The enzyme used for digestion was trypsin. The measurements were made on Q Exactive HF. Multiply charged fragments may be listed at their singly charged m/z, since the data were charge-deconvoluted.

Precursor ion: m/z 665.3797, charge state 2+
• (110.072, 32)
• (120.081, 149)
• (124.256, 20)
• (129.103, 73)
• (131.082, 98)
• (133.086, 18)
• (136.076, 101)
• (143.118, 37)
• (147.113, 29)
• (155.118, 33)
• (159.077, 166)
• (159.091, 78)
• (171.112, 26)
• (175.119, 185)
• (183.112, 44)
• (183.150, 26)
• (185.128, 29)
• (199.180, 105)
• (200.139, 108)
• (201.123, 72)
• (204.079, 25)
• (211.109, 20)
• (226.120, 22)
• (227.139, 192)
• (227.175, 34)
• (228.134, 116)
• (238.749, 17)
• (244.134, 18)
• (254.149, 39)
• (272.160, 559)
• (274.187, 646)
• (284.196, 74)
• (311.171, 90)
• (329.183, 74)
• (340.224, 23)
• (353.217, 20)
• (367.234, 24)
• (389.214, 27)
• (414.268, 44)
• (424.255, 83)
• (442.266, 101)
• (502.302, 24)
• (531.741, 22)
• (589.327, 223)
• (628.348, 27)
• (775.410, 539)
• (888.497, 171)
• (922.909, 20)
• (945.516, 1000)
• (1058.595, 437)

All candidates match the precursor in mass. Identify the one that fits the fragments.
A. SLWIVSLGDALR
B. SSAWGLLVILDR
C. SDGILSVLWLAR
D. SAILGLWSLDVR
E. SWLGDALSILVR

The answer is D, SAILGLWSLDVR. For the b and y ions, the match counts are 2 for A, 1 for B, 1 for C, 12 for D and 2 for E.

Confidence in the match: near certain, 99%
Assignments: 945.516 y8, 274.187 y2, 272.160 b3, 775.410 y6, 1058.595 y9, 589.327 y5, 175.119 y1, 888.497 y7, 159.077 b2, 199.180 internal-IL-CO, 442.266 b5, 131.082 a2, 424.255 b5-H2O, 159.091 imm W, 284.196 internal-ILG, 201.123 internal-SL, 414.268 a5, 183.112 internal-SL-H2O, 254.149 b3-H2O, 143.118 internal-LG-CO, 227.175 internal-IL, 185.128 internal-AI, 389.214 y3, 171.112 internal-LG, 502.302 y4, 367.234 b4-H2O